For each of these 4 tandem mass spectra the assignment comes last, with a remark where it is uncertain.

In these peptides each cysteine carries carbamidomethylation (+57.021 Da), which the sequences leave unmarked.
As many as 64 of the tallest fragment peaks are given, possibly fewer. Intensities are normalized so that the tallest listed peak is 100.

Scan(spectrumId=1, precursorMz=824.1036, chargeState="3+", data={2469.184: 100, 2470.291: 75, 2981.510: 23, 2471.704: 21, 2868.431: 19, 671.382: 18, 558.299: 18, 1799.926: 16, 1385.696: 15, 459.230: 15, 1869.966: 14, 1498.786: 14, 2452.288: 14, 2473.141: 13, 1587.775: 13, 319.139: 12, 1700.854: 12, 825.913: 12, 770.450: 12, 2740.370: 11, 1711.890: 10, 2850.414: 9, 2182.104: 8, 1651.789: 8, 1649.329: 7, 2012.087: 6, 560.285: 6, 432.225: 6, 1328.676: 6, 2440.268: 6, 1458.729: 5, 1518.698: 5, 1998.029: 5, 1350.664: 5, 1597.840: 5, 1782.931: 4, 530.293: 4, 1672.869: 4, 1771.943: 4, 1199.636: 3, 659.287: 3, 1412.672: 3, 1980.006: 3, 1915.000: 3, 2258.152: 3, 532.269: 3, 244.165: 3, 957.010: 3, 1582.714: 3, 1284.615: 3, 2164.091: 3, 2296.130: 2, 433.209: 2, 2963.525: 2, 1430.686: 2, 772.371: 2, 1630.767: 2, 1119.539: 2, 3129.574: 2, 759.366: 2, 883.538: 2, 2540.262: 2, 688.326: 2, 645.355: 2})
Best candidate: VLEDSDLKKSDIDEIVLVGGST[Dehydrated]R
Confidence: long shot, 20%
Competing matches: VLEDSDLKKSDIDEIVLVGGS[Dehydrated]TR (long shot, 15%)
Peak assignments under the best match:
mz,ion
459.230,y5
558.299,y6
659.287,b6
671.382,y7
770.450,y8
772.371,b7
883.538,y9
957.010,b17++
1458.729,b13
1587.775,b14
1672.869,a15
1700.854,b15
1799.926,b16
2012.087,b18
2258.152,y21
2470.291,p

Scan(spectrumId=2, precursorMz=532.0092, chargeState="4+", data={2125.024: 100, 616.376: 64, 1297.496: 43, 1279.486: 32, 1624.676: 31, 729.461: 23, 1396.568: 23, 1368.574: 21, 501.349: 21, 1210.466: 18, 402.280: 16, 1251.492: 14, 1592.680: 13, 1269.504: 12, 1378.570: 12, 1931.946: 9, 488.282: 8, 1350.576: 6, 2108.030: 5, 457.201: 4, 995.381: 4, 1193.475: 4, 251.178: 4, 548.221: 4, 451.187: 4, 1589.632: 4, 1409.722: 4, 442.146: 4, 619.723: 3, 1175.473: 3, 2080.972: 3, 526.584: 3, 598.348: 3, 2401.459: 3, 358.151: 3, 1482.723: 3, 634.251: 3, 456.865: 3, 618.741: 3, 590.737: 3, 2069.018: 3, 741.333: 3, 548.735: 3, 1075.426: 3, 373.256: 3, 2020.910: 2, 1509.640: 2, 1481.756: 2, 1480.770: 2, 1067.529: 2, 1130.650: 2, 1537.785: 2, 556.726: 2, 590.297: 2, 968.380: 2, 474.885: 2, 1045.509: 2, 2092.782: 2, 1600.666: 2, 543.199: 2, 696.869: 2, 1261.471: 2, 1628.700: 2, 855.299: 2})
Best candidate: GHYTEGAELVDSVLDVVRK with a calcium ion in place of two protons (+37.947 Da) (unlocalised)
Confidence: very likely, 90%
Peak assignments:
mz,ion
251.178,y4++
358.151,b3
402.280,y3
442.146,b8++
451.187,AE[Cation:Ca]LV internal
501.349,y4
548.221,b10++
616.376,y5
729.461,y6
1210.466,b11
1269.504,a12
1279.486,b12-H2O
1297.496,b12
1368.574,a13
1396.568,b13
1409.722,y12
1480.770,y13
1509.640,b14
1537.785,y14
1624.676,b15
2125.024,p

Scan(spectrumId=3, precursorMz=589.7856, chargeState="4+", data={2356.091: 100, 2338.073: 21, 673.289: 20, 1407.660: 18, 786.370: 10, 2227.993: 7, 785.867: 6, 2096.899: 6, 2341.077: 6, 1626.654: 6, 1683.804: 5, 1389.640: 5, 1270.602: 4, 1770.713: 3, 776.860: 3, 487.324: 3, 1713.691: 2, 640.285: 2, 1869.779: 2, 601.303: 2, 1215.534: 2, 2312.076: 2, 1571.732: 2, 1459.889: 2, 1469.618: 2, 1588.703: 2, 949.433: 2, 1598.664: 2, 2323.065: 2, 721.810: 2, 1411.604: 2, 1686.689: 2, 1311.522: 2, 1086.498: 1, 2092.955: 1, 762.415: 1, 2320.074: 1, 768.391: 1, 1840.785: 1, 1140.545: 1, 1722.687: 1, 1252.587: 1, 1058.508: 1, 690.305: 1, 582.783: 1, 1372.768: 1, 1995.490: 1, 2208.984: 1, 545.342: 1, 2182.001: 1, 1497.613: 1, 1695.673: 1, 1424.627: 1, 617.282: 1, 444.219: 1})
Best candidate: TREGNDLYHEMIESGVINLK + a potassium ion in place of a proton (+37.956 Da) (site open)
Confidence: very likely, 90%
Protein: ATP synthase F(1) complex subunit beta, mitochondrial (ATP5F1B, P06576)
Taxon: Homo sapiens
Peak assignments:
mz,ion
444.219,b4
487.324,y4
673.289,b6
776.860,y13-H2O++
785.867,y13++
786.370,b7
949.433,b8
1086.498,b9
1252.587,y11-H2O
1270.602,y11
1389.640,y12-H2O
1407.660,y12
1469.618,a12
1497.613,b12
1598.664,a13
1626.654,b13
1683.804,y14
1695.673,b14-H2O
1713.691,b14
1770.713,b15
1869.779,b16
2096.899,b18
2356.091,p

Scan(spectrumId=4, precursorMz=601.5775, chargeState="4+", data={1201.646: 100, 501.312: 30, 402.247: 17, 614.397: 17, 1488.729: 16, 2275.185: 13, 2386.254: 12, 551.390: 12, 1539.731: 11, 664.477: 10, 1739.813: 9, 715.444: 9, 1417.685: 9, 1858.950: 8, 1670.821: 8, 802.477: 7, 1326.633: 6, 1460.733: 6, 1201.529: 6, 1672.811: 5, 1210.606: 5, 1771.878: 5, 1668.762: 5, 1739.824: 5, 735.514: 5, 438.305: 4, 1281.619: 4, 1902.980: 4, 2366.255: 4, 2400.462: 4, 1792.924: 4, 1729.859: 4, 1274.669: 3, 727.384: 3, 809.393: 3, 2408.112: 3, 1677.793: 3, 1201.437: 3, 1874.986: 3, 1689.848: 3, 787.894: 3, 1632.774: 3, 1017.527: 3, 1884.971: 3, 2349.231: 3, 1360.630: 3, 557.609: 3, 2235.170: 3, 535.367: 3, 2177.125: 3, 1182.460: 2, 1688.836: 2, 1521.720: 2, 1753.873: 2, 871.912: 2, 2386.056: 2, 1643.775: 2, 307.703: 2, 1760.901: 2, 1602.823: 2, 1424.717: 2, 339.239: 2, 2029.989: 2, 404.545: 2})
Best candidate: KPLVIIAEDVDGEALSTLVLNR and a calcium ion in place of two protons (+37.947 Da), position not fixed by the fragments
Confidence: very likely, 90%
Protein: 60 kDa heat shock protein, mitochondrial (HSPD1, P10809)
Taxon: Homo sapiens
Peak assignments:
mz,ion
307.703,y5++
339.239,b3
402.247,y3
438.305,b4
501.312,y4
551.390,b5
614.397,y5
664.477,b6
715.444,y6
735.514,b7
802.477,y7
1210.606,y11
1417.685,b13
1424.717,y13
1460.733,a14
1488.729,b14
1521.720,y14-H2O
1539.731,y14
1668.762,y15
1670.821,b16-H2O
1688.836,b16
1689.848,b16 isotope
1739.813,y16
1771.878,b17-H2O
1874.986,a18
1884.971,b18-H2O
1902.980,b18
2275.185,y21

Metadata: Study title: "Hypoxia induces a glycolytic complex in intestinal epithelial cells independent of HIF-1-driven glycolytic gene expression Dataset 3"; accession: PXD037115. Taxon: Homo sapiens. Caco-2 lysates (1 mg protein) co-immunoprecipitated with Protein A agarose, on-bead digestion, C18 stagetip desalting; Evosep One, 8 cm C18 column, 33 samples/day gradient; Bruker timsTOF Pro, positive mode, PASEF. Proteins were subjected to digestion with trypsin. Where isotope peaks gave a fragment's charge, it was converted to its singly charged m/z.